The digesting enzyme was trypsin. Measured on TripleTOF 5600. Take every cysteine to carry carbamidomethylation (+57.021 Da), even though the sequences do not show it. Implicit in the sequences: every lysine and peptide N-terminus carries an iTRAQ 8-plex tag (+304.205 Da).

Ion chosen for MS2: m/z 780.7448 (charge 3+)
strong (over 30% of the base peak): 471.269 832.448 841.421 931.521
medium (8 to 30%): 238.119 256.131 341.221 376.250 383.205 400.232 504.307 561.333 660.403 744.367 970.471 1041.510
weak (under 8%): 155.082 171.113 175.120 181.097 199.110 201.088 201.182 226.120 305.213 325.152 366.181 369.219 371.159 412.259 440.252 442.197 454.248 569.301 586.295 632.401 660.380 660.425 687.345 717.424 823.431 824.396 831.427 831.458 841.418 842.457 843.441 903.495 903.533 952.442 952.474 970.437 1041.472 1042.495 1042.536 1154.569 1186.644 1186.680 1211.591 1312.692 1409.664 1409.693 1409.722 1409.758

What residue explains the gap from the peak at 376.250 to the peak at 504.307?
For a gap of 128.057, the match is glutamine (Q), with residue mass 128.059.

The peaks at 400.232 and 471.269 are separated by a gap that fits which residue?
A residue mass of 71.037, that of alanine (A), matches the observed gap of 71.037.

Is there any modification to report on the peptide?
Negative.

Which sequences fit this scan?
AQGVGDVPTGLAEPGTDAPQR (0.99)

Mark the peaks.
PG internal	155.08
GL internal	171.11
y1	175.12
PT-H2O internal	181.10
PT internal	199.11
AE internal	201.09
PQ internal	226.12
PTG-H2O internal	238.12
PTG internal	256.13
whole tag	305.21
PGTD internal	371.16
b1	376.25
y3-NH3	383.21
y3	400.23
PTGLA internal	440.25
PGTDA internal	442.20
y4-NH3	454.25
y4	471.27
b2	504.31
b3	561.33
y5	586.30
b4	660.40
y6	687.35
b5	717.42
y7	744.37
y8-NH3	824.40
b6	832.45
y8	841.42
b7	931.52
y9-H2O	952.44
y9	970.47
y10	1041.51
y11	1154.57
b10	1186.64
y12	1211.59
y14	1409.69

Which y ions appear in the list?
y1, y3, y4, y5, y6, y7, y8, y9, y10, y11, y12 and y14.